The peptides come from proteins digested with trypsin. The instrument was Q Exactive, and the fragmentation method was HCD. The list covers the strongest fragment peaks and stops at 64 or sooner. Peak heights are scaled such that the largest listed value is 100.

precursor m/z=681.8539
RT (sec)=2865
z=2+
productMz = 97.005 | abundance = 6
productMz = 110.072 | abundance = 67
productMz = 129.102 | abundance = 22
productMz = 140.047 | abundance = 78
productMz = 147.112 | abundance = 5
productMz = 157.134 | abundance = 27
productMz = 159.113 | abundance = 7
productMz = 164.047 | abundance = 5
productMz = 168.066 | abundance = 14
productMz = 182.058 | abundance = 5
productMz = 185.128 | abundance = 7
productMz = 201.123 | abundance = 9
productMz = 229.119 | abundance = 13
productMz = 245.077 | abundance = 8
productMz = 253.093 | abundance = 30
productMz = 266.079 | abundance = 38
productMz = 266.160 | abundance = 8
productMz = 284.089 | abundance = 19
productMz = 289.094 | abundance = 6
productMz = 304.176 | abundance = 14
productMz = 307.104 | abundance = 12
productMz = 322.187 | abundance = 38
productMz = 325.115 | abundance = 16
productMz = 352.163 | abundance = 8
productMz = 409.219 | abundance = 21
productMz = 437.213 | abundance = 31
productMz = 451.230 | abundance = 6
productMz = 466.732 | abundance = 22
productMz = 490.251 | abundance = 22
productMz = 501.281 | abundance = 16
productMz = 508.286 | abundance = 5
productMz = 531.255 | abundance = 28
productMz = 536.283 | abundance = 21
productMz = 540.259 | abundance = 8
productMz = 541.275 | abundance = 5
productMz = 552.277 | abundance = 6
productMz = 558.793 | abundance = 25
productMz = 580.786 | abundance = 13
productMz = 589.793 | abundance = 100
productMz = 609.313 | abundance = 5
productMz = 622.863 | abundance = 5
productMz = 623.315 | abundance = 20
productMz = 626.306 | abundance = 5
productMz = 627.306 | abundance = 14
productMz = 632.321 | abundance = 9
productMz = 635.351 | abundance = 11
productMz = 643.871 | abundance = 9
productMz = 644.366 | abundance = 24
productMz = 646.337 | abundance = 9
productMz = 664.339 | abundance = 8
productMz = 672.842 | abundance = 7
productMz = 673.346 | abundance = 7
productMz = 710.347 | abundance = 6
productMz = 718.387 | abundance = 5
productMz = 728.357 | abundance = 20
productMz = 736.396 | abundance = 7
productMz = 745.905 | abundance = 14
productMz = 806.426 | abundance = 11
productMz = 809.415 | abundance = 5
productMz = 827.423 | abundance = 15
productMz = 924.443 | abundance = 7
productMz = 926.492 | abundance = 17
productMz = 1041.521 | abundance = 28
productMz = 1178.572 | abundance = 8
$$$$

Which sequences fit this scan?
AIHDVVTHKDEV
How sure: confident, 99%

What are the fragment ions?
y4 at 490.251 | y5 +H at 627.306 | y6 +T at 728.357 | y7 +V at 827.423 | y8 +V at 926.492 | y9 +D at 1041.521 | y10 +H at 1178.572 | y10++ at 589.793 | y11++ +I at 646.337 | b2 +AI at 185.128 | b3 +H at 322.187 | b4 +D at 437.213 | b5 +V at 536.283 | b6 +V at 635.351 | b7 +T at 736.396 | b9++ +HK at 501.281 | b10++ +D at 558.793 | b11++ +E at 623.315 | y2-H2O at 229.119 | y6-H2O at 710.347 | y7-H2O at 809.415 | y10-H2O++ at 580.786 | b3-H2O at 304.176 | b7-H2O at 718.387 | a2 at 157.134 | a4 at 409.219 | a5 at 508.286 | parent-H2O++ at 672.842 | parent-NH3++ at 673.346 | int. VT at 201.123 | int. DE at 245.077 | int. HD at 253.093 | int. HK at 266.160 | int. HDV at 352.163 | int. HDVV at 451.230 | imm. H at 110.072

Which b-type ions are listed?
b2, b3, b4, b5, b6, b7, b9, b10 and b11.